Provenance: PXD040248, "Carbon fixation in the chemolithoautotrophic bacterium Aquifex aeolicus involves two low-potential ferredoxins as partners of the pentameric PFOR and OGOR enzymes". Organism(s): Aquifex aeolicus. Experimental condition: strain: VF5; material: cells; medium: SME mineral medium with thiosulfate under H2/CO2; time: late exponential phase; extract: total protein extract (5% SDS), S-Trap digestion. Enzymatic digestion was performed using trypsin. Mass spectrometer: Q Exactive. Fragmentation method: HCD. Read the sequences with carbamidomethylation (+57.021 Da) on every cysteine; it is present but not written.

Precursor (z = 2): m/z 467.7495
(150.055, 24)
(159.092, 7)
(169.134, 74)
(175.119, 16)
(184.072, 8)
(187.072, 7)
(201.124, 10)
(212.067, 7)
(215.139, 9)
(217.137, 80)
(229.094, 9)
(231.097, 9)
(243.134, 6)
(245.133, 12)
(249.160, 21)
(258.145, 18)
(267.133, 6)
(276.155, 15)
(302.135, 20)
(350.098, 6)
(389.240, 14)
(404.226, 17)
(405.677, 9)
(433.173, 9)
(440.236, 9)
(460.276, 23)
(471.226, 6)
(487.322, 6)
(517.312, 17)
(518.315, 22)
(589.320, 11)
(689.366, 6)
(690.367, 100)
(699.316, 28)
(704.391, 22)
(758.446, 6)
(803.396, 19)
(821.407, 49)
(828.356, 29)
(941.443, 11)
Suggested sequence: IMTEALEK - 99%
Mods: none
Theoretical neutral mass: 933.4841 Da
Backbone bonds with an ion: 6 of 7
Source protein: LL-diaminopimelate aminotransferase (dapL, O66630)
Location: 304-311
Precursor neutral mass: 933.484 Da
Residues the ladder does not order: E7-K8
Fragment matches:
215.139 → internal LE-CO
217.137 → a2+
231.097 → internal TE
243.134 → internal LE
245.133 → b2+
258.145 → y2-H2O+
276.155 → y2+
302.135 → internal TEA
389.240 → y3+
433.173 → internal MTEA
460.276 → y4+
589.320 → y5+
690.367 → y6+
803.396 → y7-H2O+
821.407 → y7+
Probable co-eluting peptide: ADLYLEGSDQHR [z=3] - y1+ 175.119, b2+ 187.072, y3+ 440.236, y6+ 699.316, y7+ 828.356, y8+ 941.443